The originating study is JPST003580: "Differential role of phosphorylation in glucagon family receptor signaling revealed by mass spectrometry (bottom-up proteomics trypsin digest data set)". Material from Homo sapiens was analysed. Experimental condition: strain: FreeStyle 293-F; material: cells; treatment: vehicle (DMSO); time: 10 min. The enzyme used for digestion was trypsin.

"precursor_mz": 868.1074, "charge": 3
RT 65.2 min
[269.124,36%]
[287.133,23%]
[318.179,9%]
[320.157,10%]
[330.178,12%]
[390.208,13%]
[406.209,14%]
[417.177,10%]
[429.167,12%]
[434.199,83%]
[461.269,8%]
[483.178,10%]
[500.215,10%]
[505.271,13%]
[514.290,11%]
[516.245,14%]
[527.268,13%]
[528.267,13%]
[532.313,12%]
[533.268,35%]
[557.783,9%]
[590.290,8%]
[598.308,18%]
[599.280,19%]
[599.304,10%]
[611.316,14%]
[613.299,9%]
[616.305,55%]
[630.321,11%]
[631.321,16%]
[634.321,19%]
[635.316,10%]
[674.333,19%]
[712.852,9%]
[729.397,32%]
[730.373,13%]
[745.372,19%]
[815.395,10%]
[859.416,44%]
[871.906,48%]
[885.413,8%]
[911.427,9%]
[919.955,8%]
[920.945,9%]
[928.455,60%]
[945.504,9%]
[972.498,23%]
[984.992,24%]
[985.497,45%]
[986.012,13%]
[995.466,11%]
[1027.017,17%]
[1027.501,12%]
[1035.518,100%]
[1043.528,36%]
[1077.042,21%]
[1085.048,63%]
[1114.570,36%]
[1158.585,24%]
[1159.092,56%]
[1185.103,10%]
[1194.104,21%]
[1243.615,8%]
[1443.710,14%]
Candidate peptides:
1. (+57.02)-GTAFVTLLNGEQAEAAINAFHQSR (confidence 0.60)
Identified fragments:
[269.124,36%] <b3-H2O>
[287.133,23%] <b3>
[318.179,9%] <int(AFV)>
[320.157,10%] <int(TAF)>
[330.178,12%] <?>
[390.208,13%] <y3>
[406.209,14%] <a4>
[417.177,10%] <?>
[429.167,12%] <?>
[434.199,83%] <b4>
[461.269,8%] <?>
[483.178,10%] <?>
[500.215,10%] <?>
[505.271,13%] <a5>
[514.290,11%] <?>
[516.245,14%] <?>
[527.268,13%] <y4>
[528.267,13%] <?>
[532.313,12%] <?>
[533.268,35%] <b5>
[557.783,9%] <y10²⁺>
[590.290,8%] <?>
[598.308,18%] <?>
[599.280,19%] <?>
[599.304,10%] <?>
[611.316,14%] <?>
[613.299,9%] <y11-H2O²⁺>
[616.305,55%] <b6-H2O>
[630.321,11%] <?>
[631.321,16%] <?>
[634.321,19%] <b6>
[635.316,10%] <?>
[674.333,19%] <y5>
[712.852,9%] <y13-H2O²⁺>
[729.397,32%] <b7-H2O>
[730.373,13%] <?>
[745.372,19%] <y6>
[815.395,10%] <?>
[859.416,44%] <y7>
[871.906,48%] <y16²⁺>
[885.413,8%] <?>
[911.427,9%] <?>
[919.955,8%] <?>
[920.945,9%] <?>
[928.455,60%] <y17²⁺>
[945.504,9%] <?>
[972.498,23%] <y8>
[984.992,24%] <y18²⁺>
[985.497,45%] <y18²⁺ isotope>
[986.012,13%] <?>
[995.466,11%] <?>
[1027.017,17%] <?>
[1027.501,12%] <?>
[1035.518,100%] <y19²⁺>
[1043.528,36%] <y9>
[1077.042,21%] <?>
[1085.048,63%] <y20²⁺>
[1114.570,36%] <y10>
[1158.585,24%] <y21²⁺>
[1159.092,56%] <y21²⁺ isotope>
[1185.103,10%] <y22-H2O²⁺>
[1194.104,21%] <y22²⁺>
[1243.615,8%] <y11>
[1443.710,14%] <?>